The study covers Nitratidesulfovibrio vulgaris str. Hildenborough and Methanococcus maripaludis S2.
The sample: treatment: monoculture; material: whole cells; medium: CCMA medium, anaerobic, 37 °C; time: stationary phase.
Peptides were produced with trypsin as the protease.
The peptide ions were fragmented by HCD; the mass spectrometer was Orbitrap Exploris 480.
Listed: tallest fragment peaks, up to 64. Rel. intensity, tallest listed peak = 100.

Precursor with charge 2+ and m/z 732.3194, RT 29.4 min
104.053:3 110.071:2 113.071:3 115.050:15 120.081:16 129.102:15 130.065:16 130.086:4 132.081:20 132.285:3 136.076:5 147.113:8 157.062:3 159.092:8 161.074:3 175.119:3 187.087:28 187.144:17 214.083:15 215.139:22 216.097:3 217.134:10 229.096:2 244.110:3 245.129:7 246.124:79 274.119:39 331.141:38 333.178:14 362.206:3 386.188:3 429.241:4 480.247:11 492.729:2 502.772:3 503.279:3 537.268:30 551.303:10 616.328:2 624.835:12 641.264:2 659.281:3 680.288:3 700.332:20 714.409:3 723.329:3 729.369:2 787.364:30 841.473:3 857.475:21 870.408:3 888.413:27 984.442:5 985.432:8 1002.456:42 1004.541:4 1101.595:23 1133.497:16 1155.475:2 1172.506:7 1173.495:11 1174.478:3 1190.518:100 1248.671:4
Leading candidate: SWGMNTSYGFGEK
Match probability: 99%
Molecular formula: C65H90N16O21S
Calculated monoisotopic mass: 1462.6187 Da
Explained intensity: 66%
Cleavages seen: 10 of 12
Protein's organism: Methanococcus maripaludis
Annotated peaks:
* 104.053 = Imm-M
* 120.081 = Imm-F
* 129.102 = y1-H2O
* 130.086 = y1-NH3
* 136.076 = Imm-Y
* 147.113 = y1
* 159.092 = Imm-W
* 216.097 = int. NT
* 244.110 = int. WG
* 246.124 = a2
* 274.119 = b2
* 331.141 = b3
* 333.178 = y3
* 480.247 = y4
* 492.729 = y9-H2O^2
* 537.268 = y5
* 680.288 = y12-NH3^2
* 700.332 = y6
* 787.364 = y7
* 870.408 = y8-H2O
* 888.413 = y8
* 984.442 = y9-H2O
* 985.432 = y9-NH3
* 1002.456 = y9
* 1133.497 = y10
* 1172.506 = y11-H2O
* 1173.495 = y11-NH3
* 1190.518 = y11